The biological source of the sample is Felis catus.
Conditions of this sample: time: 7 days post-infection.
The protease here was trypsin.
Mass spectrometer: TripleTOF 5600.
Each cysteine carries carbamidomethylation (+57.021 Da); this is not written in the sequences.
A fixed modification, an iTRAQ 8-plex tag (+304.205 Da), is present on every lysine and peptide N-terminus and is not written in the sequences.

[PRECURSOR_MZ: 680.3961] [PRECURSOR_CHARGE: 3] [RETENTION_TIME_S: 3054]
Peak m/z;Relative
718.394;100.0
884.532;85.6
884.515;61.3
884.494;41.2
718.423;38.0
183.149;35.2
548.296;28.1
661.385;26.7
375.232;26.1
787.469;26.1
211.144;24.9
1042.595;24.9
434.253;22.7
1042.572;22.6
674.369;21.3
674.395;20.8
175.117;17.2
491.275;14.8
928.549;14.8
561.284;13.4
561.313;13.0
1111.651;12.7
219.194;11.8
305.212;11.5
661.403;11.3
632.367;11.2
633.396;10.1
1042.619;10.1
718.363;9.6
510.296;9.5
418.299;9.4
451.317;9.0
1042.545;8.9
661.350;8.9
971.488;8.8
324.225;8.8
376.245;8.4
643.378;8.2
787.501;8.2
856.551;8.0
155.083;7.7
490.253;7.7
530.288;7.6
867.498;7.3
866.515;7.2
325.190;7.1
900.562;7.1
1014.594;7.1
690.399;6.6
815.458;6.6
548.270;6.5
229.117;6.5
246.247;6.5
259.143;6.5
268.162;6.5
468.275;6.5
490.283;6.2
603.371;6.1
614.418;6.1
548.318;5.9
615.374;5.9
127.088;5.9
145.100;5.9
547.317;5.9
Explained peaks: y1+ = 175.117, y3+ = 375.232, y4+ = 490.253, y6+ = 674.395, y7+ = 787.469, y8+ = 884.515, y10+ = 1111.651, y12++ = 661.403, b1+ = 434.253, b2+ = 491.275, b3+ = 548.296, b4+ = 661.385, b5+ = 718.394, b6+ = 815.458, b7+ = 928.549, b8+ = 1042.572, y2-NH3+ = 259.143, y8-H2O+ = 866.515, y8-NH3+ = 867.498, y10-H2O++ = 547.317, b3-H2O+ = 530.288, b4-H2O+ = 643.378, internal PL-CO = 183.149, internal PL = 211.144, internal LGP = 268.162, internal IPL = 324.225, cleaved tag = 305.212
First choice: EGGLGPLNIPLLADVTR
P(correct): 99%
Chemical formula: C84[13C]7H155N24[15N]O27 | Error: -3.2 ppm | Intensity explained: 54% | Bonds covered: 14 of 16 | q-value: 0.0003 | Precursor neutral mass: 2038.166 Da